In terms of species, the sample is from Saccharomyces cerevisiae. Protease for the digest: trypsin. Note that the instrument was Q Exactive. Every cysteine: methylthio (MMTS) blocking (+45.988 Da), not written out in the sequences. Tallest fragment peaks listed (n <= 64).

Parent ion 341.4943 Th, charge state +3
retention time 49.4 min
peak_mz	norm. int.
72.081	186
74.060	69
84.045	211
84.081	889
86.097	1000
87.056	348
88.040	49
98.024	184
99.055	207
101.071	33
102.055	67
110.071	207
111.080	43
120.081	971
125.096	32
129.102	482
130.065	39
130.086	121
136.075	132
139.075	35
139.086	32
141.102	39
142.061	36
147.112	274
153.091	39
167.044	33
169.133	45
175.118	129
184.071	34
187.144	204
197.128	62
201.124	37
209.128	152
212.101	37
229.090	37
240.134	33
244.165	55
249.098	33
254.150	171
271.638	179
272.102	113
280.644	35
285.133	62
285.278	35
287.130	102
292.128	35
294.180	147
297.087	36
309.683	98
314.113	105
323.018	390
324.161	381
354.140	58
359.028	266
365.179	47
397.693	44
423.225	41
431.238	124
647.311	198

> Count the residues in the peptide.
Number of residues: 8.

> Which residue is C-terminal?
Lysine, written K.

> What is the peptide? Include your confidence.
NNFSEHFK
Match probability: 99%
Not ruled out: none found

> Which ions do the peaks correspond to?
y1 = 147.11; y1(2+) = 74.06; y2 = 294.18; y3 = 431.24; y4(2+) = 280.64; y5 = 647.31; y5(2+) = 324.16; y6(2+) = 397.69; b2 = 229.09; y1-H2O = 129.10; y1-NH3 = 130.09; y4-H2O(2+) = 271.64; a1 = 87.06; int SEH = 354.14; immonium E-H2O = 84.05; immonium K-NH3 = 84.08; immonium E = 102.06; immonium H = 110.07; immonium F = 120.08